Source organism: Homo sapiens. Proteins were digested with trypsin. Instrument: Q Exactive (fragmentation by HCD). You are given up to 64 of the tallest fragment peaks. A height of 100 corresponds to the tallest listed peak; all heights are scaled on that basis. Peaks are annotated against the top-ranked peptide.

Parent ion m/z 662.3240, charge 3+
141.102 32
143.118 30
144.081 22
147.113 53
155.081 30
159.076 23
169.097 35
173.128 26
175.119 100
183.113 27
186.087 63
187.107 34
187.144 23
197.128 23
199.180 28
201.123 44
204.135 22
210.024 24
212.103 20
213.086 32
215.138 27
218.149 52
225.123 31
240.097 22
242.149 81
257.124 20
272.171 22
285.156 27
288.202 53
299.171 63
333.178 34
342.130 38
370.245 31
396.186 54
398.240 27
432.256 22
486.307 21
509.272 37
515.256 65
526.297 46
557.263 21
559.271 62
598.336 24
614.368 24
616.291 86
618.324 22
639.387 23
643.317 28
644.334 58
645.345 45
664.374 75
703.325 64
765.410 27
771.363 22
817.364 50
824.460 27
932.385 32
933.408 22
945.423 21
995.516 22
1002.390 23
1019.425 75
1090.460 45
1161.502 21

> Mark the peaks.
147.11 [y1]; 218.15 [y2]; 333.18 [y3]; 559.27 [y5]; 616.29 [y6]; 703.33 [y7]; 817.36 [y8]; 932.39 [y9]; 1019.43 [y10]; 1090.46 [y11]; 1161.50 [y12]; 242.15 [b2]; 299.17 [b3]; 398.24 [b4]; 526.30 [b6]; 639.39 [b7]; 824.46 [b9]; 201.12 [y2-17]; 1002.39 [y10-17]; 225.12 [b2-17]; 509.27 [b6-17]; 370.25 [a4]; 155.08 [internal GP]; 159.08 [internal AS]; 186.09 [internal QG]; 257.12 [internal GQA]; 285.16 [internal QGV]; 342.13 [internal PED]

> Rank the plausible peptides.
LQGVGALGQAASDNSGPEDAK
Est. probability: 99%

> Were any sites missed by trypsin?
None.

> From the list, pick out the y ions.
y1, y2, y3, y5, y6, y7, y8, y9, y10, y11 and y12.